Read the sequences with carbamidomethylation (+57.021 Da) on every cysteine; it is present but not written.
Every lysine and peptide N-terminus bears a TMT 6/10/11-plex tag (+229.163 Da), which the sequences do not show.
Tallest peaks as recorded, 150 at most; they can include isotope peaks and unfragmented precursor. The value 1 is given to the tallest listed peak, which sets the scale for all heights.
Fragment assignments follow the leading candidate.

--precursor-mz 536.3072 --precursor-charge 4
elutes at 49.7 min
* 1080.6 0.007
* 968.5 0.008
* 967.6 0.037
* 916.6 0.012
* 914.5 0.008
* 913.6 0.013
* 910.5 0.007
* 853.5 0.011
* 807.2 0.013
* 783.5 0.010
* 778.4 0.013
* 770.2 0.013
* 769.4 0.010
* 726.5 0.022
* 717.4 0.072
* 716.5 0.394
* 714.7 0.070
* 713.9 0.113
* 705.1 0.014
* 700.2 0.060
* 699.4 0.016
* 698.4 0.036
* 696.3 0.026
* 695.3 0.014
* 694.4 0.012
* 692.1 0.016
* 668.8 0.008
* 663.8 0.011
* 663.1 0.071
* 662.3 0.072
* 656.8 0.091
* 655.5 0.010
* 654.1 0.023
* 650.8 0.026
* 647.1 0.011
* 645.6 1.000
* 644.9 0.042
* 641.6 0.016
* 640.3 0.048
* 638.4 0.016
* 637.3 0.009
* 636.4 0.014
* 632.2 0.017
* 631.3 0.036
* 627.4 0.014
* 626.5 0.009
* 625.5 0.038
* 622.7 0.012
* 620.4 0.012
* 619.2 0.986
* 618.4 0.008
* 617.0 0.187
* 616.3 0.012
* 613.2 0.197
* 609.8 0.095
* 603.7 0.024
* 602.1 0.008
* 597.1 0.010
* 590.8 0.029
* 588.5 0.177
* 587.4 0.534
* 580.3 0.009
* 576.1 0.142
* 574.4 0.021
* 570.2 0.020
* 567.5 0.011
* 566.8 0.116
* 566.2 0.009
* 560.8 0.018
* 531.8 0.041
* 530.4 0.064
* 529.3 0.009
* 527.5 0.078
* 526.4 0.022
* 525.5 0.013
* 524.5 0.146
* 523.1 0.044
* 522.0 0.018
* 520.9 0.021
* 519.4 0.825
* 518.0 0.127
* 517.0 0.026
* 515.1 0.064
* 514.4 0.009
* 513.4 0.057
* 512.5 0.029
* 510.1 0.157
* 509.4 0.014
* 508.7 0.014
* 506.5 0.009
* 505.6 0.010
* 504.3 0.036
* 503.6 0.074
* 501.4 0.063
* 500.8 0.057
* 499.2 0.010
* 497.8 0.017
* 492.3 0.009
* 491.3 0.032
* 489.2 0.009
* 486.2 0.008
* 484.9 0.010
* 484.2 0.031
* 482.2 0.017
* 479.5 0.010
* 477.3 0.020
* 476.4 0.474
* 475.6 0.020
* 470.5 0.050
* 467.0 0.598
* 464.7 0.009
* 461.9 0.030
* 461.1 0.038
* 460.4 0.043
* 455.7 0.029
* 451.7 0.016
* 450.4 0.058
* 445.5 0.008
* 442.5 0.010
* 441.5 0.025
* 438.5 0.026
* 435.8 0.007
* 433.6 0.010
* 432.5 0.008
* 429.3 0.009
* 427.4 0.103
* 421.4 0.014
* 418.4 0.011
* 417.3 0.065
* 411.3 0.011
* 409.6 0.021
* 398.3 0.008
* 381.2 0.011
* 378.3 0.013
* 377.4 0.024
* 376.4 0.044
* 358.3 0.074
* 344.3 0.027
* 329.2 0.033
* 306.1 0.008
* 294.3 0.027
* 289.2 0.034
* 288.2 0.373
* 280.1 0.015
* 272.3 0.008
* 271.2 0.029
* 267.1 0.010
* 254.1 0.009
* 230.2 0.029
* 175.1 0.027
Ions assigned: [(175.1, "y1"), (288.2, "y2"), (417.3, "y3"), (530.4, "y4"), (716.5, "y6"), (427.4, "y7++"), (455.7, "y8++"), (967.6, "y9"), (617.0, "b7++"), (645.6, "b8++"), (713.9, "b9++"), (476.4, "b9+++"), (576.1, "b12+++"), (619.2, "b13+++"), (519.4, "y14+++ or b10+++"), (587.4, "y5 or b1"), (613.2, "b13-H2O+++ or y11-H2O++"), (656.8, "y12-H2O++ or b14+++"), (418.4, "y3 iso1"), (717.4, "y6 iso1"), (968.5, "y9 iso1")]
Ranking:
  KQPSYIGGHEGLELR	0.99
Elemental formula: C90[13C]8H158N24[15N]2O27; Share of listed intensity explained: 58%; Backbone bonds with an ion: 8 of 14; Protein match: Chromodomain-helicase-DNA-binding protein 1 (CHD1, O14646); Residues whose order the peaks leave open: K1-I6, E10-G11

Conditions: organism=Homo sapiens. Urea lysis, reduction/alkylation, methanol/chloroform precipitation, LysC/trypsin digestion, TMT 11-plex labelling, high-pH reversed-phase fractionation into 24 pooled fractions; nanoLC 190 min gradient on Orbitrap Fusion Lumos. The sample: run type: fraction series; strain: Jurkat; material: cells; health: T-cell acute lymphoblastic leukemia cell line; time: 4 hours; tmt channels: vehicle (DMSO) x3, ALV1 1 µM, ALV2 1 µM; fraction: 17. The proteins had been digested by trypsin. Instrument = Orbitrap Fusion Lumos; fragmentation = CID. Fragment m/z values are accurate only to about 0.5.